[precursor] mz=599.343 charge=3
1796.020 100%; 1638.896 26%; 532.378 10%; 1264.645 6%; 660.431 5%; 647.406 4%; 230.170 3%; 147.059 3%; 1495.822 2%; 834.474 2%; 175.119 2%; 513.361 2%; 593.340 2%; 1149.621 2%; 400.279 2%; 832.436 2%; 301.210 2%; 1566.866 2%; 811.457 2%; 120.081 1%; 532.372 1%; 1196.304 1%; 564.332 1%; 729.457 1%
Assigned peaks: y1 +R = 175.12, y2 +K[TMT6plex] = 532.38, y3 +D = 647.41, y10 = 1495.82, b1 +[TMT6plex]-A = 301.21, b2 +V = 400.28, b3 +L = 513.36, b4 +F = 660.43, b5 +C[Propionamide] = 834.47, b8 +LSD = 1149.62, b9 +D = 1264.65, b10++ +K[TMT6plex] = 811.46, y5-NH3 = 832.44, p-H2O+++ = 593.34, p = 1796.02, immonium F = 120.08, whole tag = 230.17
Ranked matches:
1) [TMT6plex]-AVLFC[Propionamide]LSDDK[TMT6plex]R: 0.99
Calculated monoisotopic mass: 1795.0068 Da
Explained intensity: 81%
Backbone bonds with an ion: 8 of 10
Source protein: Cofilin-2 (Cfl2, P45591)
Residues: 35-45
Residues the ladder does not order: L6-D8

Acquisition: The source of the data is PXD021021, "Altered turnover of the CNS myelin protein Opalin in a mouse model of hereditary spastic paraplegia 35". The sample originates from Mus musculus. Sample conditions: material: brain myelin; mixed conditions: wild type and FA2H knockout at 6, 13 and 17 months. Proteolysis was carried out with trypsin. Mass spectrometer used: LTQ Orbitrap Velos. Where isotope peaks gave a fragment's charge, it was converted to its singly charged m/z.